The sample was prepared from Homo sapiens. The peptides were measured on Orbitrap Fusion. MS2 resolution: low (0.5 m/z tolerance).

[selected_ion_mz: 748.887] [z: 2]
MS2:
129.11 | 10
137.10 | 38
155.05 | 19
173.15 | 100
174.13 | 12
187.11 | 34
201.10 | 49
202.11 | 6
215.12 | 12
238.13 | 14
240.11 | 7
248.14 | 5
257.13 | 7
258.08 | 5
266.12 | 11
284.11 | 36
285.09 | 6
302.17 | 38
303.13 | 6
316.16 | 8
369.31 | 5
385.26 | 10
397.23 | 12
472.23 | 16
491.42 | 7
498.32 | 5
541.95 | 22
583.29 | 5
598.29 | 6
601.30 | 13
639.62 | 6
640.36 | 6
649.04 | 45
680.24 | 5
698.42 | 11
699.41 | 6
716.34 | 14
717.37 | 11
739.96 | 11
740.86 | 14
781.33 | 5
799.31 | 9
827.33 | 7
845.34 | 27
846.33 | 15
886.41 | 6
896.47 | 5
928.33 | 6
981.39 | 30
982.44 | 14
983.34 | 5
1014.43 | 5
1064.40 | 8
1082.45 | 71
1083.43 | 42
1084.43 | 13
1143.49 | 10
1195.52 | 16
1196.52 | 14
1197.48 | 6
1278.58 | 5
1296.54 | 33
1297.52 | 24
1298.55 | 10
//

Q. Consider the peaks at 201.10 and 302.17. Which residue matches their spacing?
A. A residue mass of 101.05, that of threonine (T), matches the observed gap of 101.07.

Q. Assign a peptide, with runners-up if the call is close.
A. TVTITK(+8.01)EDESTEK(+8.01)
ID confidence: 99%

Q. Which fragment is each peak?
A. 137.10 is y1-H2O+ | 155.05 is y1+ | 173.15 is a2+ | 201.10 is b2+ | 266.12 is y2-H2O+ | 284.11 is y2+ | 302.17 is b3+ | 385.26 is y3+ | 397.23 is b4-H2O+ | 472.23 is y4+ | 491.42 is y8++ | 498.32 is b5-H2O+ | 541.95 is y9++ | 583.29 is y5-H2O+ | 601.30 is y5+ | 649.04 is y11++ | 698.42 is y12++ | 716.34 is y6+ | 739.96 is parent-H2O++ | 740.86 is parent-NH3++ | 781.33 is b7+ | 827.33 is y7-H2O+ | 845.34 is y7+ | 846.33 is y7+ M+1 | 896.47 is b8+ | 981.39 is y8+ | 982.44 is y8+ M+1 | 1064.40 is y9-H2O+ | 1082.45 is y9+ | 1083.43 is y9+ M+1 | 1195.52 is y10+ | 1278.58 is y11-H2O+ | 1296.54 is y11+ | 1297.52 is y11+ M+1

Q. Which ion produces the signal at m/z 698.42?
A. m/z 698.42 is due to y12++, that is, the last 12 residues (VTITKEDESTEK), charge 2+.